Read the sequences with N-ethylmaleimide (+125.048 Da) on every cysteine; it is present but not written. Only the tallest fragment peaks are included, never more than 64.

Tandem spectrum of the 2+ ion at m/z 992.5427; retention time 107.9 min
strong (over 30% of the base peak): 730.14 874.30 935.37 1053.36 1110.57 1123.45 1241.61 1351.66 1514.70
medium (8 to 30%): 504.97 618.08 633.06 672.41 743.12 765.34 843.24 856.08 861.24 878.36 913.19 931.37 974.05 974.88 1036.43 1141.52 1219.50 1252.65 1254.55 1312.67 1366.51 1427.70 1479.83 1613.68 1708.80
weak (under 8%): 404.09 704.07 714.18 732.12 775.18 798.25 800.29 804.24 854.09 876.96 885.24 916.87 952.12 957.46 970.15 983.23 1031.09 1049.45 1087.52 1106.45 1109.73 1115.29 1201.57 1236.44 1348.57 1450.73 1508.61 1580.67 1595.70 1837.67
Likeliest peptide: IGAEYVVESTGLFLTKEK
Posterior probability: 0.90
Modifications: none; Formula: C91H146N20O29; Mass error: +7.2 ppm; Measured neutral mass: 1983.071 Da; Peptide ends: one end was not made by the enzyme
Ions assigned: 404.09 y3; 504.97 y4; 618.08 y5; 765.34 y6; 878.36 y7; 935.37 y8; 1036.43 y9; 1123.45 y10; 1252.65 y11; 1351.66 y12; 1450.73 y13; 1613.68 y14; 633.06 b6; 732.12 b7; 861.24 b8; 1049.45 b10; 1219.50 b12; 1366.51 b13; 1580.67 b15; 1708.80 b16; 1837.67 b17; 1595.70 y14-H2O; 798.25 y14-H2O²⁺; 714.18 b7-H2O; 843.24 b8-H2O; 1201.57 b12-H2O; 1348.57 b13-H2O

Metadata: The proteins underwent trypsin digestion. Mass spectrometer Orbitrap Fusion Lumos, fragmentation CID. Fragment tolerance: 0.5 m/z.